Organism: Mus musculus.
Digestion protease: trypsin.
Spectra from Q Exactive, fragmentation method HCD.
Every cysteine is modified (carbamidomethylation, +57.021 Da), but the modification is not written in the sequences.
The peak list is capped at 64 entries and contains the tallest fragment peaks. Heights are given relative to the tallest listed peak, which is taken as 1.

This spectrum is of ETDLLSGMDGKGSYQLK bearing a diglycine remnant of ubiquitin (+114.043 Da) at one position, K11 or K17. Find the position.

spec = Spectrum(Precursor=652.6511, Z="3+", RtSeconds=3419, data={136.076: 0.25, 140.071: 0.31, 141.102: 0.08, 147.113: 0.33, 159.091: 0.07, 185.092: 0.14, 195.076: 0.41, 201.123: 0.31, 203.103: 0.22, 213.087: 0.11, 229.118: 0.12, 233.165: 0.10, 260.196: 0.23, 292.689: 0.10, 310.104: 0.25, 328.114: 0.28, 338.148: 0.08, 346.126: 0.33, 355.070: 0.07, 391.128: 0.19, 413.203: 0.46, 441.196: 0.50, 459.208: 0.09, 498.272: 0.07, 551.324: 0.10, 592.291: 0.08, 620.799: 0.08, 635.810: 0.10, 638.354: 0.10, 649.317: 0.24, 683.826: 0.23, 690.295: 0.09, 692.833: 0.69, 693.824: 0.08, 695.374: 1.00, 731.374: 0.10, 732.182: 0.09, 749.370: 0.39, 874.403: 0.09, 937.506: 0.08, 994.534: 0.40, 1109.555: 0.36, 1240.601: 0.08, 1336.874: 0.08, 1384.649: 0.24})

ion(s): y1 at 147.113, y2 at 260.196 and y6 at 695.374 | fits: K11 | does not fit: K17. The modification is assigned to K11: ETDLLSGMDGK(gg)GSYQLK.

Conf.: very high
Ion assignments: Imm-Y 136.076 | y1 147.113 | internal-LS 201.123 | a2 203.103 | b2-18 213.087 | internal-DL 229.118 | y2 260.196 | b3-18 328.114 | b3 346.126 | internal-SGMD 391.128 | b4-18 441.196 | b4 459.208 | y4 551.324 | y10^2 620.799 | y5 638.354 | y11^2 649.317 | y12-18^2 683.826 | y12^2 692.833 | y6 695.374 | y13^2 749.370 | y7 937.506 | y8 994.534 | y9 1109.555 | y10 1240.601 | y12 1384.649